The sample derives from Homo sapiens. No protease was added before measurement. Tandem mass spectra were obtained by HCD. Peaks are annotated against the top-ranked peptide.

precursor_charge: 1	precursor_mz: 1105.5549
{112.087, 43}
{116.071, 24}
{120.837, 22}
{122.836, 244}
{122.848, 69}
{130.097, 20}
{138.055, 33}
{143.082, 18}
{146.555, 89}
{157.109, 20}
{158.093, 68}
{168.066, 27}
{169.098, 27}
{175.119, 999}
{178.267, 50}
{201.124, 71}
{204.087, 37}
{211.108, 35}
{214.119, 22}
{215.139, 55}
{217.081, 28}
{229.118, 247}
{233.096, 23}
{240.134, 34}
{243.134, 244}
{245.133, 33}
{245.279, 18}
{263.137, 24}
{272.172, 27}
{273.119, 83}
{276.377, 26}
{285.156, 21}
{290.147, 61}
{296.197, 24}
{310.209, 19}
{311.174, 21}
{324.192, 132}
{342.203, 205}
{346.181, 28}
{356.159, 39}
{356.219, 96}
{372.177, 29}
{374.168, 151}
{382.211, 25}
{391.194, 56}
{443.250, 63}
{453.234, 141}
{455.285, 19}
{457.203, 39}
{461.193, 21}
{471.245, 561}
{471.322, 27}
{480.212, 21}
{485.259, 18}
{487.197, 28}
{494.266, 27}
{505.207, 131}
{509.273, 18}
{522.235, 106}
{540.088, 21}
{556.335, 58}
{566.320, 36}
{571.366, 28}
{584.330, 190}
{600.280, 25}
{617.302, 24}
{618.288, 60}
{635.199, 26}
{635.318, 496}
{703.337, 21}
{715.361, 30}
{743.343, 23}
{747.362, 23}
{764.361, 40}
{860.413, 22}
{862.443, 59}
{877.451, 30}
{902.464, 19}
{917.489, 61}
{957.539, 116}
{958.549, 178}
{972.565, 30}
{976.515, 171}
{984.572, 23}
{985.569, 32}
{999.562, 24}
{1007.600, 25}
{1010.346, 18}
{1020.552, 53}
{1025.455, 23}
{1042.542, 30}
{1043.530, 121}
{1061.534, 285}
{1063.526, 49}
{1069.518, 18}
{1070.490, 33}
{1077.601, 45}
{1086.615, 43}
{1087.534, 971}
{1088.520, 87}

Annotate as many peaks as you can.
y1 +R at 175.119 | y2 +D at 290.147 | y3 +T at 391.194 | y4 +M at 522.235 | y5 +I at 635.318 | y6 +E at 764.361 | y7 +I at 877.451 | y8 +V at 976.515 | b2 +EV at 229.118 | b3 +I at 342.203 | b4 +E at 471.245 | b5 +I at 584.330 | y1-H2O at 157.109 | y4-NH3 at 505.207 | y5-H2O at 617.302 | y5-NH3 at 618.288 | y7-NH3 at 860.413 | b4-H2O at 453.234 | b5-H2O at 566.320 | a2 at 201.124 | a4 at 443.250 | a5 at 556.335 | int(IE-CO) at 215.139 | int(TD) at 217.081 | int(MT) at 233.096 | int(IE) at 243.134 | int(IM) at 245.133 | int(IMT) at 346.181 | int(IEI) at 356.219 | int(VIEI) at 455.285 | imm. R-NH3 at 112.087

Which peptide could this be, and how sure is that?
* EVIEIMTDR (confidence 99%)

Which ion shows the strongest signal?
The ion at m/z 175.119 is y1, corresponding to the last residue (R), charge 1+.